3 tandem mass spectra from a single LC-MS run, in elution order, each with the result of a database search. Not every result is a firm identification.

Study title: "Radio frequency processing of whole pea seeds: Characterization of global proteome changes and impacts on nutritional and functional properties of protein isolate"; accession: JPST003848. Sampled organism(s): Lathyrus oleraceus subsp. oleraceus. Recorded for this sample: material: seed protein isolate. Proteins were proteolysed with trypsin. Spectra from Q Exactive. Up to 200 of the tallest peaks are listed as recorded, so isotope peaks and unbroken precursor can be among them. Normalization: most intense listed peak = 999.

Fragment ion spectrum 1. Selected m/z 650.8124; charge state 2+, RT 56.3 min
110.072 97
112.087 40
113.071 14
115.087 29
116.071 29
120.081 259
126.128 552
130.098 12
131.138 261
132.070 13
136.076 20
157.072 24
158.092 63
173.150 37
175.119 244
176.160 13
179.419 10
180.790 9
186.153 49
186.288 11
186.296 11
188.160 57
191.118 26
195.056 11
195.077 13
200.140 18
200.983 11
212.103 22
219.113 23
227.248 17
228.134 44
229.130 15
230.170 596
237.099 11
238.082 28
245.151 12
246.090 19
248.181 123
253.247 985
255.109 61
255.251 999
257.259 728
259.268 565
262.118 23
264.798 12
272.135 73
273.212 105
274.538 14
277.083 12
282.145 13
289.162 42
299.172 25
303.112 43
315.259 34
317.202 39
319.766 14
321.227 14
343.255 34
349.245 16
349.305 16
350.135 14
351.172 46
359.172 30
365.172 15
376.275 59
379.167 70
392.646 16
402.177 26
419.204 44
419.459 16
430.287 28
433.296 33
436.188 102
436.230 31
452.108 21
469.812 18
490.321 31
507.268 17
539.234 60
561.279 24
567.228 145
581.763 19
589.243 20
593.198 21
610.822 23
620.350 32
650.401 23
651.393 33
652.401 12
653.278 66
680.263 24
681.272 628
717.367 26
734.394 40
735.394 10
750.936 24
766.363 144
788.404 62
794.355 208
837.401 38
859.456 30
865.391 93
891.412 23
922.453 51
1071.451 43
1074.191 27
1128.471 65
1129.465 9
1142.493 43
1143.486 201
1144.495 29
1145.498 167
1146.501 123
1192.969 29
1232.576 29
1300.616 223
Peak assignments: 175.119 y1, 289.162 y2, 436.230 y3, 507.268 y4, 620.350 y5, 734.394 y6, 922.453 y8, 379.167 b1, 436.188 b2, 567.228 b3, 681.272 b4, 794.355 b5, 865.391 b6, 158.092 y1-NH3, 272.135 y2-NH3, 419.204 y3-NH3, 717.367 y6-NH3, 351.172 a1, 539.234 a3, 653.278 a4, 766.363 a5, 837.401 a6, 1300.616 precursor, 299.172 internal NLA, 303.112 internal GMN, 359.172 internal MNL, 112.087 immonium R-NH3, 120.081 immonium F, 230.170 whole tag, 126.128 reporter, 131.138 reporter, 735.394 y6 iso1
Best match: [+229.1629]-C[+45.9877]GMNLAFNR, probability 90%
Neutral mass: 1299.610 Da

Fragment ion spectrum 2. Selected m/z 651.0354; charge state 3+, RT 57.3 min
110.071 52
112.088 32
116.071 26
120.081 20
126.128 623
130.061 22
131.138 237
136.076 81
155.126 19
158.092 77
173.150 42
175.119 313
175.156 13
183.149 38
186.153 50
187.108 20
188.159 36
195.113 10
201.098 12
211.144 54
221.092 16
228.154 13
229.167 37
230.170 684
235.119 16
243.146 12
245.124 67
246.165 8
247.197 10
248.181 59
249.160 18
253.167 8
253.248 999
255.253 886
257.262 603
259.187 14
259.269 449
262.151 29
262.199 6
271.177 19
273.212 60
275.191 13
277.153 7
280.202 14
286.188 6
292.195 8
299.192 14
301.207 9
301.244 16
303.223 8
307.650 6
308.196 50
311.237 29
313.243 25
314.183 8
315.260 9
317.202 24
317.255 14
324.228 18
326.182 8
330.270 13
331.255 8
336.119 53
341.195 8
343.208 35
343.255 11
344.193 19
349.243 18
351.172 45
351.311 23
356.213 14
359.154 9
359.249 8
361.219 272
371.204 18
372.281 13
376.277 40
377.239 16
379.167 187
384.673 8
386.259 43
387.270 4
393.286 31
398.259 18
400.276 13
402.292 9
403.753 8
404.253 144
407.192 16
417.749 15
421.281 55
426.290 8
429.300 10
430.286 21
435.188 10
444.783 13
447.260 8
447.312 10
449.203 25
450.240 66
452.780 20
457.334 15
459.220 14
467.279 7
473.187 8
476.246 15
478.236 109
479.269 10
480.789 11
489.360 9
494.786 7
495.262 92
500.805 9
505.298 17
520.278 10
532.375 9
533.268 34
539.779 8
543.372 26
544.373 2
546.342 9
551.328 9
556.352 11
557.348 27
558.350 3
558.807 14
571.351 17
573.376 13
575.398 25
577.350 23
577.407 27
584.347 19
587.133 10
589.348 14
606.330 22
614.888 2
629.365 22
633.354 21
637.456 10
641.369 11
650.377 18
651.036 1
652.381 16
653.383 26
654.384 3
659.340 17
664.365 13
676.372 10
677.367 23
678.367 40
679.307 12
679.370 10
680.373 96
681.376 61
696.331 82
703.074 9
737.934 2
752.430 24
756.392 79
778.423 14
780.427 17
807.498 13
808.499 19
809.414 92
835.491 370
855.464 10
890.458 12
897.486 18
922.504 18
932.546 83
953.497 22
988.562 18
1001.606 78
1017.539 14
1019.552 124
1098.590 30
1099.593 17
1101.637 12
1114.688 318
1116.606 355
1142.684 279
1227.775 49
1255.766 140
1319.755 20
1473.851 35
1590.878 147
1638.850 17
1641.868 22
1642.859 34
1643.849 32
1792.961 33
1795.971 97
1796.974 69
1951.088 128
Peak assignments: 175.119 y1, 262.151 y2, 361.219 y3, 476.246 y4, 533.268 y5, 696.331 y6, 809.414 y7, 922.504 y8, 1019.552 y9, 1116.606 y10, 558.807 y10(2+), 1473.851 y11, 379.167 b1, 478.236 b2, 835.491 b3, 932.546 b4, 1142.684 b6, 1255.766 b7, 1590.878 b10, 158.092 y1-NH3, 245.124 y2-NH3, 343.208 y3-H2O, 344.193 y3-NH3, 459.220 y4-NH3, 679.307 y6-NH3, 1098.590 y10-H2O, 351.172 a1, 450.240 a2, 807.498 a3, 1114.688 a6, 1227.775 a7, 651.036 precursor(3+), 1951.088 precursor, 308.196 internal PPI, 324.228 internal PII, 336.119 internal YGD, 359.154 internal GDVS, 421.281 internal PPII, 435.188 internal YGDV, 447.260 internal IIYG, 449.203 internal IYGD, 584.347 internal PPIIY, 641.369 internal PPIIYG, 659.340 internal PIIYGD, 112.088 immonium R-NH3, 136.076 immonium Y, 230.170 whole tag, 126.128 reporter, 131.138 reporter, 1099.593 y10-H2O iso1
Best match: [+229.1629]-C[+45.9877]VK[+229.1629]PPIIYGDVSR, probability 90%
Neutral mass: 1950.084 Da

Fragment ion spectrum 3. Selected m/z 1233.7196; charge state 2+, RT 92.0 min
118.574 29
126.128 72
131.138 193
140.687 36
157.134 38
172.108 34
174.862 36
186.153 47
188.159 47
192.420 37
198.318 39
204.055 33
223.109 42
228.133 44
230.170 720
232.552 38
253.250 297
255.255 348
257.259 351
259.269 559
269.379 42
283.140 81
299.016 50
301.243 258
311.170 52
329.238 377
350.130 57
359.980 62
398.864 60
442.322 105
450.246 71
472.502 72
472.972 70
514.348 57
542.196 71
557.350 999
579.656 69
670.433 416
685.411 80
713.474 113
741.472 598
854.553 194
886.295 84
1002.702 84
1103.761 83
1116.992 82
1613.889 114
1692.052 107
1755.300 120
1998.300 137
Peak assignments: 329.238 b1, 442.322 b2, 557.350 b3, 670.433 b4, 741.472 b5, 854.553 b6, 301.243 a1, 713.474 a5, 283.140 internal PGQ, 311.170 internal PVN, 230.170 whole tag, 126.128 reporter, 131.138 reporter
Best match: (+229.16)-VLDLAIPVNRPGQLQSFLLSG, probability 40%; else (+229.16)-VLDLAIPVNRPGQIQSFLLSG, probability 40%; else none of these, probability 20%
Neutral mass: 2465.425 Da